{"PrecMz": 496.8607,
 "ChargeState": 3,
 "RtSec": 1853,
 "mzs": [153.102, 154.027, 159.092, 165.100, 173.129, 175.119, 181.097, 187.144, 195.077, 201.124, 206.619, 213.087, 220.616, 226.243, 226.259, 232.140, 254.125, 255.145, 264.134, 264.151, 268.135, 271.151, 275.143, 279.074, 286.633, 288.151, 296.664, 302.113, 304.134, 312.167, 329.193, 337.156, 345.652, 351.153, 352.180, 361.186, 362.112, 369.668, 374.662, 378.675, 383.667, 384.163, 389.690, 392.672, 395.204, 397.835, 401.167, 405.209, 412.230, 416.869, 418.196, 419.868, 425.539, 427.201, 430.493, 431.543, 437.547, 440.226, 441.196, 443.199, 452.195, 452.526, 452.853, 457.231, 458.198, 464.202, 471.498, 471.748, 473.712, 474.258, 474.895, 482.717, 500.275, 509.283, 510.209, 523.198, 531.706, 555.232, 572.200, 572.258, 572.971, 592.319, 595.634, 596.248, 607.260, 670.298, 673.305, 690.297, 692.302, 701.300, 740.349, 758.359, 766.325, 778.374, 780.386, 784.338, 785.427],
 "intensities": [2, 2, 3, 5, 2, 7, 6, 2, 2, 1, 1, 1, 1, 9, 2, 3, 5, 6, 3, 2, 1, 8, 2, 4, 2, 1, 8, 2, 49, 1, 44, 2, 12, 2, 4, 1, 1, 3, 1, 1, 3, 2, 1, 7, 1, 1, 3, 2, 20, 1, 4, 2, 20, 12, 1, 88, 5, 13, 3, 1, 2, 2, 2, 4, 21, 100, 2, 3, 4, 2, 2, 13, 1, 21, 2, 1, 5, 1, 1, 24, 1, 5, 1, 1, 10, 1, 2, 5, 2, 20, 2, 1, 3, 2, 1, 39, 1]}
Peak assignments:
* 175.119 = y1
* 232.140 = y2
* 329.193 = y3
* 165.100 = y3^2
* 510.209 = y4
* 607.260 = y5
* 304.134 = y5^2
* 271.151 = b2
* 457.231 = b3
* 572.258 = b4
* 286.633 = b4^2
* 701.300 = b5
* 351.153 = b5^2
* 312.167 = y3-NH3
* 412.230 = y4-H3PO4
* 206.619 = y4-H3PO4^2
* 509.283 = y5-H3PO4
* 255.145 = y5-H3PO4^2
* 690.297 = y6-H3PO4
* 345.652 = y6-H3PO4^2
* 254.125 = b2-NH3
* 555.232 = b4-NH3
* 784.338 = b6-H3PO4
* 392.672 = b6-H3PO4^2
* 441.196 = b7-H3PO4^2
* 531.706 = b8-H3PO4^2
* 673.305 = a5
* 464.202 = p-H3PO4^3
* 279.074 = int. T[Phospho]P
* 302.113 = int. WD
* 159.092 = imm(W)
Top candidate: NRWDET[Phospho]PT[Phospho]PGR - 99%
Modified residues: phosphorylation on T6 and phosphorylation on T8 | Molecular formula: C56H87N19O25P2 | Error: +0.5 ppm | Share of listed intensity explained: 58% | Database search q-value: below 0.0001 | Neutral mass: 1487.560 Da | Order not shown by the fragments: N1-R2

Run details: The biological source of the sample is Arabidopsis thaliana. The sample: strain: Col-0; genotype: wild type; material: shoot; treatment: abscisic acid (ABA); dose: 50 µM; time: 90 min; extract: phosphopeptide enrichment (HAMMOC). Protease for the digest: trypsin. The mass spectrometer used was Q Exactive, with HCD as the fragmentation method.